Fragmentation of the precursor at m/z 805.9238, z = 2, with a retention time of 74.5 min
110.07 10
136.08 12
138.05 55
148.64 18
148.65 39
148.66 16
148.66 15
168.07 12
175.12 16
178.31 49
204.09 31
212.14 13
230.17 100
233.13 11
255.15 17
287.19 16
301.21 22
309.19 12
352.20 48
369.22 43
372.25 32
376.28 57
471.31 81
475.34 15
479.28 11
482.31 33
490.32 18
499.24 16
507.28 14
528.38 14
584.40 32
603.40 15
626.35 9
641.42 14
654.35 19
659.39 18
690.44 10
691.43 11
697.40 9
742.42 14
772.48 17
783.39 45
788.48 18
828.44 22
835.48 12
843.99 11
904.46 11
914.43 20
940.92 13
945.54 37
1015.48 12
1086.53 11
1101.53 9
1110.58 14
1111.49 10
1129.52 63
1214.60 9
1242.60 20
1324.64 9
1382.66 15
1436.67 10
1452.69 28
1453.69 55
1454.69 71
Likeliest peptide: [TMT6plex]-GGYFEMTNLPPR, probability 65%; [TMT6plex]-GGYFEMTNIPPR, probability 20%
Ions assigned (top candidate): 175.12 -> y1 +R, 369.22 -> y3 +PP, 482.31 -> y4 +L, 697.40 -> y6 +TN, 828.44 -> y7 +M, 1324.64 -> y11, 287.19 -> b1 +[TMT6plex]-G, 507.28 -> b3 +GY, 654.35 -> b4 +F, 783.39 -> b5 +E, 914.43 -> b6 +M, 1015.48 -> b7 +T, 1129.52 -> b8 +N, 1242.60 -> b9 +L, 255.15 -> y2-NH3, 352.20 -> y3-NH3, 1086.53 -> y9-H2O, 479.28 -> a3, 626.35 -> a4, 1101.53 -> a8, 1214.60 -> a9, 136.08 -> imm. Y, 230.17 -> cleaved tag

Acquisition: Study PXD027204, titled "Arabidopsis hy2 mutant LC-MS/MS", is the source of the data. The specimen is from Arabidopsis thaliana. Experimental condition: strain: Col-4; material: seedlings; genotype: wild type; medium: half-strength Murashige and Skoog, 1% sucrose, agar; fraction: 5. Digestion was done with trypsin. Acquisition: HCD on Orbitrap Fusion Lumos.